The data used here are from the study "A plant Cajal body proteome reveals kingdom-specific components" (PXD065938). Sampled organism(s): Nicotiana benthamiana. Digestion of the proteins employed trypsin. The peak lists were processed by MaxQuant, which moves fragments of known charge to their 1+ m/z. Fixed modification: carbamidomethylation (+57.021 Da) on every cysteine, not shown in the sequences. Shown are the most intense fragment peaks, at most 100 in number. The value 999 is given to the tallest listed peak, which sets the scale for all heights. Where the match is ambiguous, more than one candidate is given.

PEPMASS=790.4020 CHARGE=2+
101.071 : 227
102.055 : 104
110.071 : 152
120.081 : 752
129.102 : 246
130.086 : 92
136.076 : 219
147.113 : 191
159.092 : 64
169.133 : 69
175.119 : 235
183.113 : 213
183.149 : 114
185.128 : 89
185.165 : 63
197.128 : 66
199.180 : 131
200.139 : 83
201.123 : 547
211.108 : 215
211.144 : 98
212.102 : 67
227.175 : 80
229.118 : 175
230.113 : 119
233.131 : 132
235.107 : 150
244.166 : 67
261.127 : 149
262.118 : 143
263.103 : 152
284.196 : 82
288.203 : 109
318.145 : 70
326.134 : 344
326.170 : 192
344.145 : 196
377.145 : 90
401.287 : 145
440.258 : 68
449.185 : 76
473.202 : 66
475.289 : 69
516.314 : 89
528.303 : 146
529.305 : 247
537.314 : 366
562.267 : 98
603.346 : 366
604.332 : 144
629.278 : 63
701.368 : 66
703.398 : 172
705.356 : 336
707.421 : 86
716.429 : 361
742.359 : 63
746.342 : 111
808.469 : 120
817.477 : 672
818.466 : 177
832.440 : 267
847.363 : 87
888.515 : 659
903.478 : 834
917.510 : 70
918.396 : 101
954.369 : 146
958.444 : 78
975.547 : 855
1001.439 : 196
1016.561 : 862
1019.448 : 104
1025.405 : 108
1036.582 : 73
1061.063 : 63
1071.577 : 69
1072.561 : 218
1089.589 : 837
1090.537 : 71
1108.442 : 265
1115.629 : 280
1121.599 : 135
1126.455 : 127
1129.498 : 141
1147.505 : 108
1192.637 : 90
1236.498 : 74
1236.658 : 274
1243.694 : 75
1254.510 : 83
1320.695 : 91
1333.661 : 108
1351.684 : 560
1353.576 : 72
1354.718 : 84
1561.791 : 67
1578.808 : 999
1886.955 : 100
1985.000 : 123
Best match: EVDFNSATLSDIIR [very high]
Formula: C68H110N18O25
Error: +0.3 ppm
Intensity explained: 43%
Bond coverage: 12 of 13
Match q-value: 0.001
Order not shown by the fragments: E1-V2
Peaks accounted for: 975.547 y9, 1089.589 y10, 120.081 F immonium, 817.477 y7, 888.515 y8, 1351.684 y12, 201.123 a2, 603.346 y5, 716.429 y6, 326.134 b3-H2O, 1236.658 y11, 175.119 y1, 1072.561 y10-NH3, 211.108 b2-H2O, 344.145 b3, 229.118 b2, 263.103 DF internal, 235.107 DF-CO internal, 401.287 y3, 262.118 FN internal, 199.180 II-CO internal, 288.203 y2, 102.055 a1, 377.145 DFN internal, 516.314 y4, 227.175 II internal, 1071.577 y10-H2O, 473.202 b4-H2O